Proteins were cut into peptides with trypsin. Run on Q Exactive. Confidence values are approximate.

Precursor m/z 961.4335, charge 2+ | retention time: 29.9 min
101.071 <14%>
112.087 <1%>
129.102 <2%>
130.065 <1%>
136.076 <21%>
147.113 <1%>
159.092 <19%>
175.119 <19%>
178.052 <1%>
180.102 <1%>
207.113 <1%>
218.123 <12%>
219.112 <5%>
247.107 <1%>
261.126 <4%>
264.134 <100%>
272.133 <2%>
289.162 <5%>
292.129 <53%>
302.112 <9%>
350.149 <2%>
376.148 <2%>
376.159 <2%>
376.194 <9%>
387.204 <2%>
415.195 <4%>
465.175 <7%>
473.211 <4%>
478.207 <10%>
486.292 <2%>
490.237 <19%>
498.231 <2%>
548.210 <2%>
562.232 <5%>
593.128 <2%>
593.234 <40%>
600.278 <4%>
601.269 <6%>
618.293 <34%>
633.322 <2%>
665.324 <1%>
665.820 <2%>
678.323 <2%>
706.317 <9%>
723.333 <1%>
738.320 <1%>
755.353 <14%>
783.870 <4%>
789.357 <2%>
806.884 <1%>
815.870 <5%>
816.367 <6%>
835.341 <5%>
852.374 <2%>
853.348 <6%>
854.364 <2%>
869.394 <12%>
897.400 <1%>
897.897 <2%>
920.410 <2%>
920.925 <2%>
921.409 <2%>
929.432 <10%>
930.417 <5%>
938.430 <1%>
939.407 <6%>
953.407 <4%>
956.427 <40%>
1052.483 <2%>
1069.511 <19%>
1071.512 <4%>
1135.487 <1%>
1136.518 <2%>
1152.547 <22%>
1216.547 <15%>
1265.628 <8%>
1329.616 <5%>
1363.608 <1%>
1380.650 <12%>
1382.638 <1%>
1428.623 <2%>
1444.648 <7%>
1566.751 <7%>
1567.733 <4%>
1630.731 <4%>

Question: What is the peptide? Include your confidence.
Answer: (+57.02)-AYWDIM(+15.99)ISNHQNSNR
P(correct): 0.90

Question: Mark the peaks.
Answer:
  264.13 a(2)
  292.13 b(2)
  956.43 y(8)
  593.23 b(4)
  618.29 y(5)
  1152.55 y(10)-CH4SO
  136.08 Y immonium
  175.12 y(1)
  1069.51 y(9)
  159.09 W immonium
  490.24 y(4)
  1216.55 y(10)
  755.35 y(6)
  101.07 a(1)
  869.39 y(7)
  1380.65 y(12)-CH4SO
  929.43 precursor-CH4SO++
  478.21 b(3)
  706.32 b(5)
  302.11 int WD
  376.19 y(3)
  1265.63 y(11)-CH4SO
  1444.65 y(12)
  465.18 int YWD
  939.41 y(8)-NH3
  853.35 b(6)
  601.27 y(5)-NH3
  816.37 y(13)++ isotope
  1329.62 y(11)
  815.87 y(13)++
  562.23 int WDIM(+15.99)
  835.34 b(6)-H2O
  289.16 y(2)
  600.28 y(5)-H2O
  261.13 int IM(+15.99)
  415.20 int WDI
  783.87 y(13)-CH4SO++
  473.21 y(4)-NH3
  1630.73 y(13)
  678.32 a(5)
  272.13 y(2)-NH3
  852.37 y(7)-NH3
  1052.48 y(9)-NH3
  897.90 y(14)++ isotope
  789.36 b(6)-CH4SO
  350.15 int YW
  665.82 y(11)++ isotope
  633.32 y(11)-CH4SO++
  665.32 y(11)++
  738.32 y(6)-NH3
  897.40 y(14)++
  112.09 R-NH3 immonium